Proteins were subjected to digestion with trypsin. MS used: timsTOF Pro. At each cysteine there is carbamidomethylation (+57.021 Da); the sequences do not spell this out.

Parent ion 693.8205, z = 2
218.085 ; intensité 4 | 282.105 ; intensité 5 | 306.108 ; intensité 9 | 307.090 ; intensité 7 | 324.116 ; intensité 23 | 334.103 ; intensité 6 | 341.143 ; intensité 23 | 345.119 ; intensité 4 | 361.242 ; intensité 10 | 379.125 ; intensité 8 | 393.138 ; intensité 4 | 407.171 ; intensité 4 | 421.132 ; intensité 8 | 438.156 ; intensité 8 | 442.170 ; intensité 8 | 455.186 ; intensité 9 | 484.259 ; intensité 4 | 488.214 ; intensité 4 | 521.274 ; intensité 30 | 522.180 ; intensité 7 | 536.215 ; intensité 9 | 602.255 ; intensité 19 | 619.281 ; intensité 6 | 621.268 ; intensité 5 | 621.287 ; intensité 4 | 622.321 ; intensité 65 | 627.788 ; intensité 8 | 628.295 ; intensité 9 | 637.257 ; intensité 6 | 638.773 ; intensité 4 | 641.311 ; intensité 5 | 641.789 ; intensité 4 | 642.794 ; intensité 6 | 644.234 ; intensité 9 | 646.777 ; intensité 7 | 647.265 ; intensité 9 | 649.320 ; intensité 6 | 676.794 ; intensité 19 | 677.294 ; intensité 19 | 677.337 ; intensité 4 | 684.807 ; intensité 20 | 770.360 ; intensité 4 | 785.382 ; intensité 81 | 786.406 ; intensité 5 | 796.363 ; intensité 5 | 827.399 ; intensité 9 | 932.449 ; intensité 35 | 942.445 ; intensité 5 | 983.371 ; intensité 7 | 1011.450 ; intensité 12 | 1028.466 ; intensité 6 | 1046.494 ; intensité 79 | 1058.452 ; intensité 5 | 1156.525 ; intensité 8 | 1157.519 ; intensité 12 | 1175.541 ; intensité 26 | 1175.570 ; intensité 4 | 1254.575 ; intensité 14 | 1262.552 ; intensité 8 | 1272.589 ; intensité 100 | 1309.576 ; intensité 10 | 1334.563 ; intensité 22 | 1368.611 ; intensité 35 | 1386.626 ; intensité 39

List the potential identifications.
1. NPENFYTCTLK 0.99

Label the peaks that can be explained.
1272.59 is y10 | 785.38 is y6 | 1046.49 is y8 | 622.32 is y5 | 1386.63 is precursor | 932.45 is y7 | 521.27 is y4 | 1175.54 is y9 | 324.12 is b3-NH3 | 341.14 is b3 | 684.81 is precursor-H2O 2+ | 602.26 is b5 | 1254.58 is y10-H2O | 1157.52 is y9-H2O | 361.24 is y3 | 628.30 is y10-H2O 2+ isotope | 455.19 is b4 | 627.79 is y10-H2O 2+ | 438.16 is b4-NH3 | 488.21 is internal PENF

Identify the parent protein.
SLAM family member 9-like isoform X1 (LOC113044621, A0A6P6JLB4, Carassius auratus), residues 174 to 184; it is shared, with other genes numbering 4.